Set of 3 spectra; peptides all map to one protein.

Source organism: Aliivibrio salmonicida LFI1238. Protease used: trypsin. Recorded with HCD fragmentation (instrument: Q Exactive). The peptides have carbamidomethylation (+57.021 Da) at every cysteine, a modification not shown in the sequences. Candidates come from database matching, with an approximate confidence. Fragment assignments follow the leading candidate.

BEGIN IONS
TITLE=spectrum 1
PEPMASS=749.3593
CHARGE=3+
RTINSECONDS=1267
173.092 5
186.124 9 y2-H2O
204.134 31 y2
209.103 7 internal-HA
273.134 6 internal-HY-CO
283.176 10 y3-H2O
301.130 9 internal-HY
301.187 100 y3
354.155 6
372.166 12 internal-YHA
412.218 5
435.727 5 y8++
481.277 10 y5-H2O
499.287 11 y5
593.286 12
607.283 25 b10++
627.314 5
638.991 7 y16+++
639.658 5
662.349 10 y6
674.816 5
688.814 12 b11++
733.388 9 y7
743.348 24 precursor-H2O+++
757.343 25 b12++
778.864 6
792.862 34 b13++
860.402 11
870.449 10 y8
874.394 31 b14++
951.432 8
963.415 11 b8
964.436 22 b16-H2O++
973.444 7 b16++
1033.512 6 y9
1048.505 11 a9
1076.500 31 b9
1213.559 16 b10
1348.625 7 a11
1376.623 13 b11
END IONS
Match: SEDFREQALHYHAYPTPGK (99%)

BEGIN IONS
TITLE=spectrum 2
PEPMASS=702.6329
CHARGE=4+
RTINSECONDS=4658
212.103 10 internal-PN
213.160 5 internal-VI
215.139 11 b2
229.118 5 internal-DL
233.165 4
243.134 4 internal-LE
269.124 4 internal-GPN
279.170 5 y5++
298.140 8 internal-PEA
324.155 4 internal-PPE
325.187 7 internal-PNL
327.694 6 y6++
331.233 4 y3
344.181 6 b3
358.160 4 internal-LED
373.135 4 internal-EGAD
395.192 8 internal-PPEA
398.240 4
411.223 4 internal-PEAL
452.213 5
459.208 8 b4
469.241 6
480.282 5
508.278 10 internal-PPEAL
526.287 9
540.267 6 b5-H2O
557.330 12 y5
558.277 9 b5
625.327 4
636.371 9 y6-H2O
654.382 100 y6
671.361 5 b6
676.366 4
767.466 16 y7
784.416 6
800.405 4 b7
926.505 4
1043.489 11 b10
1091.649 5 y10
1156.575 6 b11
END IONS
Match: TLEDVIEGADLFLGVSGPNLLPPEALK (99%)

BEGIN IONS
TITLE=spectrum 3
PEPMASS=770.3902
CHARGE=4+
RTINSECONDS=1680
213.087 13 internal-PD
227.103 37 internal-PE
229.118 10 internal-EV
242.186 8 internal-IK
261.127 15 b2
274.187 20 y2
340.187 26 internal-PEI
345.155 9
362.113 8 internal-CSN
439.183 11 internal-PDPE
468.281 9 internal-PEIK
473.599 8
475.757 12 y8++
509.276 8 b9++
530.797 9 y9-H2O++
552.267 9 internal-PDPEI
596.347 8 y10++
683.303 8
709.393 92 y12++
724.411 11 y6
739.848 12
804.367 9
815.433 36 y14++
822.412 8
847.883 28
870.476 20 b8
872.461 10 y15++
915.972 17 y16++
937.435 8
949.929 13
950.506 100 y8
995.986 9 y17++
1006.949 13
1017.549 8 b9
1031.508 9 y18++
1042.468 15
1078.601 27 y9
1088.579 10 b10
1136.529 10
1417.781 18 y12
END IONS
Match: LM(ox)ADKPVVFACSNPDPEIKPELAHEVR (99%)

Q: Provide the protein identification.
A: NADP-dependent malic enzyme (maeB, B6EMM5).

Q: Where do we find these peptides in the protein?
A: SEDFREQALHYHAYPTPGK (2-20), TLEDVIEGADLFLGVSGPNLLPPEALK (247-273), LMADKPVVFACSNPDPEIKPELAHEVR (274-300).

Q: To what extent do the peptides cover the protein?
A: 73 of 415 residues, which is 18%.